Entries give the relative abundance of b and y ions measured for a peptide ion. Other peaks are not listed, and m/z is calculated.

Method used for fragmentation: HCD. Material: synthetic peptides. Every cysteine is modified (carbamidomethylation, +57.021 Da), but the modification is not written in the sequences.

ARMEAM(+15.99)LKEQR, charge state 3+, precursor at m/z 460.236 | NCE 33
x=175.119; relInt=17; ion=y1
x=228.146; relInt=5; ion=b2
x=244.618; relInt=3; ion=b4(2+)
x=280.136; relInt=6; ion=b5(2+)
x=280.661; relInt=18; ion=y4(2+)
x=303.178; relInt=55; ion=y2
x=337.203; relInt=13; ion=y5(2+)
x=353.654; relInt=7; ion=b6(2+)
x=359.186; relInt=3; ion=b3
x=410.721; relInt=4; ion=y6(2+)
x=432.220; relInt=100; ion=y3
x=446.239; relInt=9; ion=y7(2+)
x=488.229; relInt=38; ion=b4
x=510.761; relInt=3; ion=y8(2+)
x=538.765; relInt=7; ion=b9(2+)
x=559.266; relInt=66; ion=b5
x=560.315; relInt=72; ion=y4
x=576.281; relInt=17; ion=y9(2+)
x=602.794; relInt=1; ion=b10(2+)
x=673.399; relInt=32; ion=y5
x=706.301; relInt=25; ion=b6
x=819.385; relInt=9; ion=b7

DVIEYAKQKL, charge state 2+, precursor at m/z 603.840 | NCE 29
x=132.102; relInt=5; ion=y1
x=215.103; relInt=96; ion=b2
x=260.197; relInt=21; ion=y2
x=328.187; relInt=47; ion=b3
x=375.729; relInt=6; ion=y6(2+)
x=388.255; relInt=10; ion=y3
x=440.250; relInt=20; ion=y7(2+)
x=457.229; relInt=26; ion=b4
x=496.792; relInt=100; ion=y8(2+)
x=516.350; relInt=18; ion=y4
x=538.293; relInt=5; ion=b9(2+)
x=546.327; relInt=9; ion=y9(2+)
x=587.388; relInt=33; ion=y5
x=620.293; relInt=15; ion=b5
x=691.330; relInt=7; ion=b6
x=750.451; relInt=69; ion=y6
x=819.425; relInt=3; ion=b7
x=879.493; relInt=81; ion=y7
x=947.483; relInt=13; ion=b8
x=992.578; relInt=44; ion=y8
x=1075.578; relInt=2; ion=b9

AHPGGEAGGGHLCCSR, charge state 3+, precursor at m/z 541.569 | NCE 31
x=175.119; relInt=1; ion=y1
x=209.103; relInt=59; ion=b2
x=262.151; relInt=2; ion=y2
x=348.152; relInt=1; ion=y5(2+)
x=416.681; relInt=2; ion=y6(2+)
x=422.182; relInt=3; ion=y3
x=464.705; relInt=1; ion=b11(2+)
x=473.703; relInt=1; ion=y8(2+)
x=502.213; relInt=3; ion=y9(2+)
x=537.732; relInt=5; ion=y10(2+)
x=549.242; relInt=1; ion=b6
x=582.212; relInt=10; ion=y4
x=602.253; relInt=1; ion=y11(2+)
x=630.764; relInt=7; ion=y12(2+)
x=659.275; relInt=15; ion=y13(2+)
x=695.296; relInt=8; ion=y5
x=707.801; relInt=100; ion=y14(2+)
x=791.343; relInt=1; ion=b10
x=832.355; relInt=3; ion=y6
x=889.377; relInt=3; ion=y7
x=928.402; relInt=1; ion=b11
x=946.398; relInt=5; ion=y8
x=1003.420; relInt=12; ion=y9
x=1074.457; relInt=8; ion=y10
x=1203.499; relInt=1; ion=y11
x=1260.521; relInt=1; ion=y12
x=1317.542; relInt=2; ion=y13